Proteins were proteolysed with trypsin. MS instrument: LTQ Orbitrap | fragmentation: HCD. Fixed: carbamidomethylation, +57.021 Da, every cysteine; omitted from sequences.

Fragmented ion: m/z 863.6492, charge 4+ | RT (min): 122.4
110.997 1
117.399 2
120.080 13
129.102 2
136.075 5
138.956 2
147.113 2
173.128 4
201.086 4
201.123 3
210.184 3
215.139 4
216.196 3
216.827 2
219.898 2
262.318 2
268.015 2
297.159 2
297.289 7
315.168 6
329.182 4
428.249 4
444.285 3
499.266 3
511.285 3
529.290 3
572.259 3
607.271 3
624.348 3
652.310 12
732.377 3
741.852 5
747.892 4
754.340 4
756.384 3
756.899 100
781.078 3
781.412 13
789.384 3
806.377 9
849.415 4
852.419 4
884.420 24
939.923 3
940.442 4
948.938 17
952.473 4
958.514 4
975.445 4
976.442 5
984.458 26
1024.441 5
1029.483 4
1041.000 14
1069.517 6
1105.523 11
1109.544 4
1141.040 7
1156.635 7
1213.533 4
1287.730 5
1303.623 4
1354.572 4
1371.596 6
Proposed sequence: VTNLTDYGCFAEIAEGVEGLVHVSEM[Oxidation]DHTNK
Match confidence: 99%
Could also be: nothing close
Mods: oxidation on M26; Precursor mass error: -0.9 ppm; Intensity explained: 47%; Backbone bonds with an ion: 16 of 30; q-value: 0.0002; Observed mass: 3450.568 Da
Peak identities: 120.080 is imm. F | 129.102 is y1-H2O | 136.075 is imm. Y | 147.113 is y1 | 173.128 is a2 | 201.086 is int. AE | 201.123 is b2 | 215.139 is int. LT | 297.159 is b3-H2O | 315.168 is b3 | 329.182 is int. TNL | 428.249 is b4 | 499.266 is y4 | 511.285 is b5-H2O | 529.290 is b5 | 607.271 is y10++ | 741.852 is y13++ | 789.384 is b7-H2O | 806.377 is y14++ | 852.419 is y16-CH4SO++ | 884.420 is y16++ | 948.938 is y17++ | 975.445 is y18-H2O++ | 984.458 is y18++ | 1024.441 is b9 | 1041.000 is y19++ | 1105.523 is y20++ | 1141.040 is y21++ | 1213.533 is y10 | 1354.572 is b12-NH3 | 1371.596 is b12